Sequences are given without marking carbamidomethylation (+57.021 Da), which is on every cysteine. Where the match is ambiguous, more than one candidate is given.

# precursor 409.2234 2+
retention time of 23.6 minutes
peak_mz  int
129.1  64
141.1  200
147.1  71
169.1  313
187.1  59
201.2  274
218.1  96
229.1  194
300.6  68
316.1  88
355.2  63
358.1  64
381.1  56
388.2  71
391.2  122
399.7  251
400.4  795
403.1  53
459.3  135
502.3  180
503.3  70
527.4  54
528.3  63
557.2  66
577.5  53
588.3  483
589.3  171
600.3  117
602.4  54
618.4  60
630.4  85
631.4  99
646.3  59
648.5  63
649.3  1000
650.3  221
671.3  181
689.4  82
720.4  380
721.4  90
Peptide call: PAFFHAK
P(correct): 0.99
Formula: C41H56N10O8
Precursor error: +4.9 ppm
Bonds covered: 6 of 6
Measured neutral mass: 816.432 Da
Matched peaks:
  147.1 y1
  218.1 y2
  355.2 y3
  502.3 y4
  649.3 y5
  720.4 y6
  169.1 b2
  316.1 b3
  600.3 b5
  671.3 b6
  129.1 y1-H2O
  141.1 a2
  400.4 precursor-H2O++
  503.3 y4 isotope
  650.3 y5 isotope
  721.4 y6 isotope

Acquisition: Experimental condition: run type: standard; material: synthetic tryptic peptide pool. The fragmentation method was CID, and the measurements were made on Orbitrap Fusion ETD. Fragment m/z values are accurate only to about 0.5. The peptides are synthetic standards.